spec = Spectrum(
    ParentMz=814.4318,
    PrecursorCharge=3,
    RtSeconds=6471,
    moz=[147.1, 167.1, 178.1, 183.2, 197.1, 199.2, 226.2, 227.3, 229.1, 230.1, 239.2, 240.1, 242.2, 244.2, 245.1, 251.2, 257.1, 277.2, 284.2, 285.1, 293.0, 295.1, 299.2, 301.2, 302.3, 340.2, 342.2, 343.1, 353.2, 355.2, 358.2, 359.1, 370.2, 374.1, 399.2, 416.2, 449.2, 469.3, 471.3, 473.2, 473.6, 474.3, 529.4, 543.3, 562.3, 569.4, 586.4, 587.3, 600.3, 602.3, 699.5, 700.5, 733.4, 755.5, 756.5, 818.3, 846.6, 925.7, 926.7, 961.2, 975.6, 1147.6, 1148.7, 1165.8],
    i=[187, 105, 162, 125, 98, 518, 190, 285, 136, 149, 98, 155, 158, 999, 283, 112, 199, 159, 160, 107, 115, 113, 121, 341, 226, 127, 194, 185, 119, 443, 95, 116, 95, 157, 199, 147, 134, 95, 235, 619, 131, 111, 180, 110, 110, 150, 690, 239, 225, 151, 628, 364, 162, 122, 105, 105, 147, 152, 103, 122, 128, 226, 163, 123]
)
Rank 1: ILDEEVFEGDIQQLLIIGD[+57.0215]PK, probability 0.70
Interpreted peaks:
ion	m/z
y2	244.2
y5	586.4
y6	699.5
y4	473.2
a2	199.2
y6 M+1	700.5
b2	227.3
y5 M+1	587.3
b4	471.3
b10	1147.6
b5	600.3
y3-17	399.2
b3	342.2
y2-18	226.2
y1	147.1
b10 M+1	1148.7
y8	925.7
y5-17	569.4
b7	846.6
y3	416.2
b8	975.6
y8 M+1	926.7

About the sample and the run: The proteins underwent trypsin digestion. Fragmented using HCD. MS2 resolution: low (0.5 m/z tolerance).